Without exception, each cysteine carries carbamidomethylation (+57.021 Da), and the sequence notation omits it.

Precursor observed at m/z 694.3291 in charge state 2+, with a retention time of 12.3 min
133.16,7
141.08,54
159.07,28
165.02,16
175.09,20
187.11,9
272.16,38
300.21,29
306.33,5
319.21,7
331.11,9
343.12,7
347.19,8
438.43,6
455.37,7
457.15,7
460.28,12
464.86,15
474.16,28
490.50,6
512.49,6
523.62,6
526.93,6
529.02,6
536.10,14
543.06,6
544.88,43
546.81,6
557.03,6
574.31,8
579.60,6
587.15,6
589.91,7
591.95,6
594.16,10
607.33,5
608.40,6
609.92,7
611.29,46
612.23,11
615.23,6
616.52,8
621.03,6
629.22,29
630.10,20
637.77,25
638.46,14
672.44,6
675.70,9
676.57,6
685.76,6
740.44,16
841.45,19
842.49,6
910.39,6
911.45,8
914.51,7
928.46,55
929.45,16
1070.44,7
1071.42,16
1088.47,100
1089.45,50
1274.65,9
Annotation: y(1) 175.09, y(4) 474.16, y(5) 611.29, y(5)^2 306.33, y(6) 740.44, y(7) 841.45, y(8) 928.46, y(8)^2 464.86, y(9) 1088.47, y(9)^2 544.88, y(10) 1274.65, y(10)^2 637.77, b(2) 300.21, b(3) 460.28, b(7) 914.51, y(8)-H2O 910.39, y(8)-NH3 911.45, y(9)-H2O 1070.44, y(9)-NH3 1071.42, a(2) 272.16, Imm-W 159.07, y(5) iso1 612.23, y(7) iso1 842.49, y(8) iso1 929.45, y(9) iso1 1089.45
Suggested sequence: IWCSTEHGNKR, probability 0.99
Elemental formula: C58H90N20O18S
Precursor mass error: -1.9 ppm
Intensity explained: 63%
Backbone bonds with an ion: 8 of 10
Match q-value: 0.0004
Observed mass: 1386.644 Da
Specificity: one end was not made by the enzyme
Order not fixed by the main ion series: G8-K10

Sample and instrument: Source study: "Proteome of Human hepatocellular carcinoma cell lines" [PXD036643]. Sampled organism(s): Homo sapiens. Sample details: run type: fraction series; strain: HCCLM3; material: cultured cells; health: hepatocellular carcinoma; medium: DMEM with 10% fetal bovine serum; extract: whole-cell lysate tryptic peptides, high-pH reversed-phase fractionated; fraction: 4. Proteins were subjected to digestion with trypsin. The spectra come from Q Exactive HF, and fragmentation was by HCD. Fragments were measured at unit resolution, so match them within 0.5 m/z.